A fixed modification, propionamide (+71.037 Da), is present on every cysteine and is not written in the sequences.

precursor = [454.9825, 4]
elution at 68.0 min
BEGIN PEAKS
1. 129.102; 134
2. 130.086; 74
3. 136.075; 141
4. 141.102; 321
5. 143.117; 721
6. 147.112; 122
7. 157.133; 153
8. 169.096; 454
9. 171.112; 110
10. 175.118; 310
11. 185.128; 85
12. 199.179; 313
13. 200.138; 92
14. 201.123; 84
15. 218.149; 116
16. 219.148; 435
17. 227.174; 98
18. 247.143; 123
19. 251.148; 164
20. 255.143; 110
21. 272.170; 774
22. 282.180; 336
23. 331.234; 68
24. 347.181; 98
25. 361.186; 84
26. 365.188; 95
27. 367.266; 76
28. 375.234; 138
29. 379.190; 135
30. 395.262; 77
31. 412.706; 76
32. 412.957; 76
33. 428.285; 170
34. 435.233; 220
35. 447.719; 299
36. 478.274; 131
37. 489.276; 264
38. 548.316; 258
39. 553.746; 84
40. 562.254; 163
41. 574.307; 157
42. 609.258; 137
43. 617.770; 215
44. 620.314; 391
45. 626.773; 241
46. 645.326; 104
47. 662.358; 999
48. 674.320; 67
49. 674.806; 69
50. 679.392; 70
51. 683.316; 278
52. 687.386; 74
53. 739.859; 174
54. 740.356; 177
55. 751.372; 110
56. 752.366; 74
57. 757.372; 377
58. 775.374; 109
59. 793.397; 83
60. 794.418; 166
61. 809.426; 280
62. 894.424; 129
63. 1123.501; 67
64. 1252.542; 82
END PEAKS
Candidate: GIPALIENDHHMNSIR - confident, 99%
Molecular formula: C77H125N25O24S; Calculated monoisotopic mass: 1815.9050 Da; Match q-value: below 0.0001; Protein: Glycogen debranching enzyme (AGL, P35573); Protein positions: 270-285; Residues whose order the peaks leave open: G1-I2, N8-D9, S14-I15
Ions assigned:
m/z 143.117: a2
m/z 171.112: b2
m/z 175.118: y1
m/z 282.180: internal-IPA
m/z 375.234: y3
m/z 379.190: y6 2+
m/z 395.262: internal-IPAL
m/z 447.719: y7 2+
m/z 489.276: y4
m/z 553.746: y9-NH3 2+
m/z 562.254: y9 2+
m/z 617.770: y10-H2O 2+
m/z 620.314: y5
m/z 626.773: y10 2+
m/z 674.806: y11-NH3 2+
m/z 683.316: y11 2+
m/z 739.859: y12 2+
m/z 740.356: y12 2+ isotope
m/z 757.372: y6
m/z 775.374: y13 2+
m/z 894.424: y7
m/z 1123.501: y9
m/z 1252.542: y10
Probable co-eluting peptide: VFNLYPR, charge 2, m/z 454.75; its peaks: b2 247.143, y2 272.170, b3 361.186, y3 435.233, y4 548.316, y5 662.358, y6 809.426

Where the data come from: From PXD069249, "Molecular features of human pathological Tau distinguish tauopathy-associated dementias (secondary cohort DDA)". The specimen is from Homo sapiens. Digestion of the proteins employed trypsin. Which instrument and fragmentation? Q Exactive HF and HCD.